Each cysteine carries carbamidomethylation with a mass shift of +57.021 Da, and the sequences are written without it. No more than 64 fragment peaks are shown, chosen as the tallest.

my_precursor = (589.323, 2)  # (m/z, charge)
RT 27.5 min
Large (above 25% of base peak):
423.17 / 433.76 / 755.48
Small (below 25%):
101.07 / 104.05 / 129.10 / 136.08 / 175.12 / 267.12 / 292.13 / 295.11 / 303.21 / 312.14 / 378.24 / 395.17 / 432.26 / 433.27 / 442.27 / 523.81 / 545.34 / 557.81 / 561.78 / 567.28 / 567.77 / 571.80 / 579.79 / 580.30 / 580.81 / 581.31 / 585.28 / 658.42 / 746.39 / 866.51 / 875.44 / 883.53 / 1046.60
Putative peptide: MYQPLLEKR - high
Elemental formula: C53H88N14O14S | Calculated monoisotopic mass: 1176.6325 Da | Residues whose order the peaks leave open: none
Fragment matches: y_1 (175.12) | y_2 (303.21) | y_3 (432.26) | y_4 (545.34) | y_5 (658.42) | y_6 (755.48) | y_6(2+) (378.24) | y_7 (883.53) | y_7(2+) (442.27) | y_8 (1046.60) | y_8(2+) (523.81) | b_2 (295.11) | b_3 (423.17) | b_6 (746.39) | b_7 (875.44) | y_7-17 (866.51) | y_7-18(2+) (433.27) | y_7-17(2+) (433.76) | a_2 (267.12) | a_3 (395.17) | precursor-17(2+) (580.81) | int YQ (292.13) | imm Q (101.07) | imm M (104.05) | imm Y (136.08)

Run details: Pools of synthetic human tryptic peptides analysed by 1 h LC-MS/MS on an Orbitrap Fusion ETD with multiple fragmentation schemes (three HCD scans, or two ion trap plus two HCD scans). Conditions of this sample: run type: standard. Fragmentation was carried out by HCD. Material: synthetic peptides.